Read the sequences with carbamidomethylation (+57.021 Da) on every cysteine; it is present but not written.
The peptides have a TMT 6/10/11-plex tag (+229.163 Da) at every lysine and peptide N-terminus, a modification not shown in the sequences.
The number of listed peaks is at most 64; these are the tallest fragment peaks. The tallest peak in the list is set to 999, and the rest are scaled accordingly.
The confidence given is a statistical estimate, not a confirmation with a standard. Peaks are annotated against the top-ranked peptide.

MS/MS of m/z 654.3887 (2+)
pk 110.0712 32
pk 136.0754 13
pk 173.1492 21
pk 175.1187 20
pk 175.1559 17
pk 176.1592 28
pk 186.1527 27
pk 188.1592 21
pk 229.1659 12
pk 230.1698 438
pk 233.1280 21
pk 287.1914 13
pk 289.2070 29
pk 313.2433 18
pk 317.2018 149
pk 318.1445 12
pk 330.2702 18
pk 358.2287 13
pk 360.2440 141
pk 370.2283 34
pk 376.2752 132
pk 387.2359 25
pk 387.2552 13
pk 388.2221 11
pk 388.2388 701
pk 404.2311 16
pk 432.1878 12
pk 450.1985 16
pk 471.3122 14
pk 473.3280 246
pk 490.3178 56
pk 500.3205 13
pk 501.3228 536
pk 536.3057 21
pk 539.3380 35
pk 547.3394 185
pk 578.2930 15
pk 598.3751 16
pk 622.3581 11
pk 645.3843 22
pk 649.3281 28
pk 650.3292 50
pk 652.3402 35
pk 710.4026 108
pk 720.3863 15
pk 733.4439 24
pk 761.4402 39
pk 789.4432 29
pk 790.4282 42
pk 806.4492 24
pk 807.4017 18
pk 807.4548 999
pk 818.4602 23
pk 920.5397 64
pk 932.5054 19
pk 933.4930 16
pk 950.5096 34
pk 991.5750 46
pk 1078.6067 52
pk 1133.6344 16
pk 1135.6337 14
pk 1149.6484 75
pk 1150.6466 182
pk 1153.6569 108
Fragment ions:
| m/z | ion |
|---|---|
| 376.2752 | y1 +K |
| 490.3178 | y2 +N |
| 547.3394 | y3 +G |
| 710.4026 | y4 +Y |
| 807.4548 | y5 +P |
| 404.2311 | y5++ |
| 920.5397 | y6 +I |
| 991.5750 | y7 +A |
| 317.2018 | b1 +S |
| 388.2388 | b2 +A |
| 501.3228 | b3 +I |
| 598.3751 | b4 +P |
| 761.4402 | b5 +Y |
| 818.4602 | b6 +G |
| 932.5054 | b7 +N |
| 790.4282 | y5-NH3 |
| 370.2283 | b2-H2O |
| 289.2070 | a1 |
| 360.2440 | a2 |
| 473.3280 | a3 |
| 733.4439 | a5 |
| 645.3843 | parent-H2O++ |
| 318.1445 | internal PYG |
| 432.1878 | internal PYGN |
| 136.0754 | Imm-Y |
| 230.1698 | whole tag |
Candidates, best first:
- SAIPYGNK [99%]
Mods: only the fixed ones
Chemical formula: C54[13C]8H100N12[15N]2O16
Calculated monoisotopic mass: 1306.7651 Da
Intensity explained: 78%
Backbone bonds with an ion: 7 of 7
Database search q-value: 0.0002
Measured neutral mass: 1306.763 Da

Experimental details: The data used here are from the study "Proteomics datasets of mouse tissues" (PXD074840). Sample: Mus musculus. Tissue lysis in RIPA, acetone precipitation, trypsin digestion, TMT11plex labelling, ZIC-HILIC glycopeptide enrichment; Vanquish Neo nanoLC, Orbitrap Exploris 240, DDA stepped HCD. Protein cleavage by trypsin. Spectra were acquired by HCD fragmentation; the instrument was Orbitrap Exploris 240.